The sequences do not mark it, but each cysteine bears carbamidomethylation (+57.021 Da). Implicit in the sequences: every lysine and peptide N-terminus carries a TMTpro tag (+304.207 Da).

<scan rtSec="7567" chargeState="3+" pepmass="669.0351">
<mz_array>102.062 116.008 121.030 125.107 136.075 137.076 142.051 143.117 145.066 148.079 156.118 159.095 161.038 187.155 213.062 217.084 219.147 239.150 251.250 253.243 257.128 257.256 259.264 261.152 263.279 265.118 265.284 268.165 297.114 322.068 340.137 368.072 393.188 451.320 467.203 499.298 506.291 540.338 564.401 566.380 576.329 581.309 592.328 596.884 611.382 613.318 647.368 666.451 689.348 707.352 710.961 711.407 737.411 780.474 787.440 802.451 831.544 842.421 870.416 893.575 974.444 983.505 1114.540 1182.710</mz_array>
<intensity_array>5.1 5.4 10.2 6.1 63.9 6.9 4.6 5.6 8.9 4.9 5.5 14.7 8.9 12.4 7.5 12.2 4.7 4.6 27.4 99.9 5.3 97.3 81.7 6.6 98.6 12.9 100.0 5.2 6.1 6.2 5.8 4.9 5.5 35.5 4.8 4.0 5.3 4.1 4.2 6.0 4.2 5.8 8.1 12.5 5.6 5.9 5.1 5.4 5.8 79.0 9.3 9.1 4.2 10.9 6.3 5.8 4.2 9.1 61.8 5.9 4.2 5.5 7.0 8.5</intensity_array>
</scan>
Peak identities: b4 707.352; imm(Y) 136.075; b5 870.416; y1 451.320; y4 780.474; a5 842.421; b3 592.328; y5 893.575; b4-H2O 689.348; b6 983.505; y2 564.401
Best match: EASDYLELDTIK 99%
Mods: only the fixed ones
Chemical formula: C77[13C]14H147N15[15N]4O30
Mass error: -3.9 ppm
Matched intensity: 26%
Protein match: Endoplasmin (Hsp90b1, G3HQM6)
Protein's organism: Cricetulus griseus
Measured neutral mass: 2004.083 Da
Termini: one end was not made by the enzyme

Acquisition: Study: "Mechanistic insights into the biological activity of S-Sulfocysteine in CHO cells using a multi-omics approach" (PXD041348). In terms of species, the sample is from Cricetulus griseus. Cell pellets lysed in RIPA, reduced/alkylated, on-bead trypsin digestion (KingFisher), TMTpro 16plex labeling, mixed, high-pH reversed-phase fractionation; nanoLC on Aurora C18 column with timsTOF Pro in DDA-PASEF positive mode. Recorded for this sample: run type: fraction series; strain: CHO-K1 GS; material: cells; extract: tryptic peptides, high pH reversed-phase fraction; fraction: fraction 2. Proteins were subjected to digestion with trypsin. Mass spectrometer used: timsTOF Pro.